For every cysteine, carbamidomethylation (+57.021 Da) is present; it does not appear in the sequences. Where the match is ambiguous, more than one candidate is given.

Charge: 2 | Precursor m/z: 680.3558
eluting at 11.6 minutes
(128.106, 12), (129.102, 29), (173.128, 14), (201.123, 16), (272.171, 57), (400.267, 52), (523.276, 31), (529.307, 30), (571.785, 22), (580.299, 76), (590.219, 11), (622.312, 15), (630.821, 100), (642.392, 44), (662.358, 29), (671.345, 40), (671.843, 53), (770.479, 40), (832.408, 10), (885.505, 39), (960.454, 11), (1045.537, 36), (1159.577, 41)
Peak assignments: 272.17: y2+ +PR, 400.27: y3+ +K, 529.31: y4+ +E, 642.39: y5+ +L, 770.48: y6+ +K, 885.51: y7+ +D, 1045.54: y8+ +C, 523.28: y8++, 1159.58: y9+ +N, 580.30: y9++, 630.82: y10++ +T, 201.12: b2+ +VT, 590.22: b5+ +NCD, 960.45: b8+ +KLE, 571.79: y9-NH3++, 622.31: y10-NH3++, 173.13: a2+, 671.35: parent-H2O++, 671.84: parent-NH3++
Proposed sequence: VTNCDKLEKPR
P(correct): 99%
Modified residues: only the fixed ones
Formula: C56H98N18O19S
Calculated monoisotopic mass: 1358.6976 Da
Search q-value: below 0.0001
Order taken from the database: P10-R11

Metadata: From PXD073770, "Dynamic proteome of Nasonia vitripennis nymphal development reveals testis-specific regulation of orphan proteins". Sampled organism(s): Nasonia vitripennis. The digesting enzyme was trypsin. The experiment used Q Exactive HF as its mass spectrometer.